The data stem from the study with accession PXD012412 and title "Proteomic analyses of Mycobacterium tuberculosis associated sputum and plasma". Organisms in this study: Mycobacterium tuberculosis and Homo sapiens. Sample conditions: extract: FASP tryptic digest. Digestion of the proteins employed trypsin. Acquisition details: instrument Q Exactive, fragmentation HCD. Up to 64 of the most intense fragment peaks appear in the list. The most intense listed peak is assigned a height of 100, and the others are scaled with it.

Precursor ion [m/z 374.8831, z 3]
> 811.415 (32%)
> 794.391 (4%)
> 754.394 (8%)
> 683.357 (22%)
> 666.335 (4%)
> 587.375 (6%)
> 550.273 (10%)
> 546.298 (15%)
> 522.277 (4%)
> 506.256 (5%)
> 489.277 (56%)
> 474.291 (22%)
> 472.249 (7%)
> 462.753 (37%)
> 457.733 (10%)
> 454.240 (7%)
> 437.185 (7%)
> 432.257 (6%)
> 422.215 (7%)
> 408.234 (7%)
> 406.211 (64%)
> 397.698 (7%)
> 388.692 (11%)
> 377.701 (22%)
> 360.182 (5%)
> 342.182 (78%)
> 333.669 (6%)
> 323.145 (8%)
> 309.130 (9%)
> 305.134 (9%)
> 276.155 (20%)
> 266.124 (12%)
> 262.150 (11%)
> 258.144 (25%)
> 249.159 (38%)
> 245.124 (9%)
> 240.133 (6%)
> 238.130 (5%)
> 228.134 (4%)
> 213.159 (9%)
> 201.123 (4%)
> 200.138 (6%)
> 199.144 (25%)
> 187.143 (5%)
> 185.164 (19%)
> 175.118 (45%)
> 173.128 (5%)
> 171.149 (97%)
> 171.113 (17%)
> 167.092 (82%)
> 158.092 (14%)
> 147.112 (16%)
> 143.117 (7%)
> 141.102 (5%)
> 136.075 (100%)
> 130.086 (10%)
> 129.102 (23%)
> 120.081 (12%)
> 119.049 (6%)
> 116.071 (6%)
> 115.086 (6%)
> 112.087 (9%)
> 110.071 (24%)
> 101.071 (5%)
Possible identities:
1) VVLGAH[Carbamidomethyl]NLSR | 0.75
Neutral mass: 1121.627 Da
Peaks accounted for: 110.071 (Imm-H); 112.087 (Imm-R-NH3); 143.117 (int LG-CO); 158.092 (y1-NH3); 171.113 (int LG); 171.149 (a2); 173.128 (int LS-CO); 175.118 (y1); 185.164 (int VL-CO); 199.144 (b2); 200.138 (int NL-CO); 201.123 (int LS); 213.159 (int VL); 228.134 (int NL); 238.130 (int AH[Carbamidomethyl]-CO); 245.124 (y2-NH3); 262.150 (y2); 266.124 (int AH[Carbamidomethyl]); 309.130 (int H[Carbamidomethyl]N); 323.145 (int GAH[Carbamidomethyl]); 333.669 (y5-NH3²⁺); 342.182 (y5²⁺); 377.701 (y6²⁺); 397.698 (y7-NH3²⁺); 406.211 (y7²⁺); 422.215 (int H[Carbamidomethyl]NL); 437.185 (int GAH[Carbamidomethyl]N); 454.240 (y8-NH3²⁺); 462.753 (y8²⁺); 472.249 (y4-NH3); 489.277 (y4); 666.335 (y5-NH3); 683.357 (y5); 754.394 (y6); 794.391 (y7-NH3); 811.415 (y7)